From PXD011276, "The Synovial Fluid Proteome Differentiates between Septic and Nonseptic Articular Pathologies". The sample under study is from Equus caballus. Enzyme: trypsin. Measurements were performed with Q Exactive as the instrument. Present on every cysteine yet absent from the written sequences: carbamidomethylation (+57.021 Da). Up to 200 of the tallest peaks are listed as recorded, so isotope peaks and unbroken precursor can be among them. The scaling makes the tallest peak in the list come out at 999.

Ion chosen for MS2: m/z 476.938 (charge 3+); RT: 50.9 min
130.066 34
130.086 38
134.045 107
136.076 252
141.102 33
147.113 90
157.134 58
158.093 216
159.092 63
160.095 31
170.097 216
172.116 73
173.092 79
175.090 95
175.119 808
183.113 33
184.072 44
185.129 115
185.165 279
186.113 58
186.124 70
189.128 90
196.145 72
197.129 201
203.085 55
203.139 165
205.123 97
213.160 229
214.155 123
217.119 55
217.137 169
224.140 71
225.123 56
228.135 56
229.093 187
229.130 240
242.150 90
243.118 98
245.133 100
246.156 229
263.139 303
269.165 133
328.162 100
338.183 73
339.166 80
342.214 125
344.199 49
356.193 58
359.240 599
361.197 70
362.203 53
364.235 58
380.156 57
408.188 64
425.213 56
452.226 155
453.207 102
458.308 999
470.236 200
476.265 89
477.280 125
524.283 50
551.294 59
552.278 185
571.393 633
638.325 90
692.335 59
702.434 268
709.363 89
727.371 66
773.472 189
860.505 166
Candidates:
#1 QINNVSAMLVLAR (prob. 0.99)
Modified residues: none
Taxon: Equus caballus
Ions assigned:
- 175.119: y1
- 246.156: y2
- 359.240: y3
- 458.308: y4
- 571.393: y5
- 702.434: y6
- 773.472: y7
- 860.505: y8
- 242.150: b2
- 356.193: b3
- 470.236: b4
- 727.371: b7
- 158.093: y1-NH3
- 229.130: y2-NH3
- 342.214: y3-NH3
- 224.140: b2-H2O
- 225.123: b2-NH3
- 338.183: b3-H2O
- 339.166: b3-NH3
- 452.226: b4-H2O
- 453.207: b4-NH3
- 551.294: b5-H2O
- 552.278: b5-NH3
- 638.325: b6-H2O
- 709.363: b7-H2O
- 214.155: a2
- 157.134: int LA-CO
- 175.090: int AM-CO
- 185.129: int LA
- 185.165: int LV-CO
- 203.085: int AM
- 213.160: int LV
- 217.137: int ML-CO
- 228.135: int IN
- 229.093: int NN
- 245.133: int ML
- 328.162: int NNV
- 344.199: int MLV